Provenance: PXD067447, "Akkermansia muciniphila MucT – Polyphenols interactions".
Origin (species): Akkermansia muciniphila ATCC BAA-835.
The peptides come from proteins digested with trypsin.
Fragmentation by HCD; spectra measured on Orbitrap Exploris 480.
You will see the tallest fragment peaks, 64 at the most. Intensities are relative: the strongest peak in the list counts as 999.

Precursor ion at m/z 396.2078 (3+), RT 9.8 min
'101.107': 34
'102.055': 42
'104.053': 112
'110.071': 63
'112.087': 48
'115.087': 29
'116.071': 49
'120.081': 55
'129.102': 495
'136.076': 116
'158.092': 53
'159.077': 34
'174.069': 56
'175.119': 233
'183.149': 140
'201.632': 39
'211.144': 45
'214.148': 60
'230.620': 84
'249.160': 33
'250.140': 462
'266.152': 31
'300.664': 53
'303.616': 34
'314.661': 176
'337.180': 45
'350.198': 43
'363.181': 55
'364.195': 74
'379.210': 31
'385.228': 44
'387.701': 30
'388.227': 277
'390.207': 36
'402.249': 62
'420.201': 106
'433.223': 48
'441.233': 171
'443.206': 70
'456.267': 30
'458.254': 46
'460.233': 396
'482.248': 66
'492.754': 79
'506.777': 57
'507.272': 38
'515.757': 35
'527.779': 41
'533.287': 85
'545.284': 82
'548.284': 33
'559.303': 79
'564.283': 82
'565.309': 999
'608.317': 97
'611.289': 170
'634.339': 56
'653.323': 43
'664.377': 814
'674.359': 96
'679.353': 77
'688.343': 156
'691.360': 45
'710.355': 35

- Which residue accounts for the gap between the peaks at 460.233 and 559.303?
  The separation is 99.070, consistent with valine (V) at residue mass 99.068.

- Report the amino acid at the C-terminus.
  Arginine [R].

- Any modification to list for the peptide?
  Nope.

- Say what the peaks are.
  102.055: imm E | 104.053: imm M | 112.087: imm R-NH3 | 158.092: y1-NH3 | 175.119: y1 | 230.620: y4(2+) | 250.140: b4(2+) | 314.661: b5(2+) | 363.181: y3 | 364.195: b6(2+) | 390.207: parent-H2O(3+) | 441.233: b8(2+) | 443.206: y4-NH3 | 460.233: y4 | 482.248: b4-NH3 | 515.757: y9(2+) | 559.303: y5 | 611.289: b5-NH3 | 688.343: y6 | 710.355: b6-NH3

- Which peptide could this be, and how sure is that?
  RRADEVPGMR (0.99)

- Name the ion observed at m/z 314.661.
  The annotation at m/z 314.661 is b5(2+), which stands for the first 5 residues (RRADE), charge 2+.

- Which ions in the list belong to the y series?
  y1, y3, y4, y5, y6 and y9.

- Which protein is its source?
  Probable DNA 3'-5' helicase RecG (Amuc_1212, B2URF2), residues 253 to 262.

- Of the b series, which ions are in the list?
  b4, b5, b6 and b8.